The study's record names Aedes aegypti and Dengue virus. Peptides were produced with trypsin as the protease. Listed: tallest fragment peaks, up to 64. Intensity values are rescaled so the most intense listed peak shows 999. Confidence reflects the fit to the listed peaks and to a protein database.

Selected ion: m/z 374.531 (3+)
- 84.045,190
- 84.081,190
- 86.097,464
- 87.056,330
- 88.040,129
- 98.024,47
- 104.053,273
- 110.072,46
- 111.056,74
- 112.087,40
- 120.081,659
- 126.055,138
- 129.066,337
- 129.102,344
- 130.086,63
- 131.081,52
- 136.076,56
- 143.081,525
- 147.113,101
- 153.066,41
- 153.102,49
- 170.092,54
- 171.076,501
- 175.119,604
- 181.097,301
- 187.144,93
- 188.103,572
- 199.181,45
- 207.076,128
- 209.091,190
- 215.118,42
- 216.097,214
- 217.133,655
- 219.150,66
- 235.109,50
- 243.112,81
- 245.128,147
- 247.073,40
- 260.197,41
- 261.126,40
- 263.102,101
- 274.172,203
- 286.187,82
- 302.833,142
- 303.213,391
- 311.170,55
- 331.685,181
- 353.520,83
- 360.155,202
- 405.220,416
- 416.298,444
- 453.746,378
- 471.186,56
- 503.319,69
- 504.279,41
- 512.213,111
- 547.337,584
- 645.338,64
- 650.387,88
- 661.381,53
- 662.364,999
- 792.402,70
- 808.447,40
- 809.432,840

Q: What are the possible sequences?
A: NTPFN[+0.9840]MLKR (99%)

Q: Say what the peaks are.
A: 84.081 (imm. K-17) | 86.097 (imm. L/I) | 87.056 (a1) | 104.053 (imm. M) | 112.087 (imm. R-17) | 120.081 (imm. F) | 175.119 (y1) | 188.103 (a2) | 216.097 (b2) | 217.133 (int PF-28) | 235.109 (int FN[+0.9840]-28) | 245.128 (int PF) | 247.073 (int N[+0.9840]M) | 263.102 (int FN[+0.9840]) | 274.172 (y4^2) | 286.187 (y2-17) | 302.833 (y7^3) | 303.213 (y2) | 331.685 (y5^2) | 360.155 (int PFN[+0.9840]) | 405.220 (y6^2) | 416.298 (y3) | 453.746 (y7^2) | 547.337 (y4) | 645.338 (y5-17) | 662.364 (y5) | 792.402 (y6-17) | 809.432 (y6)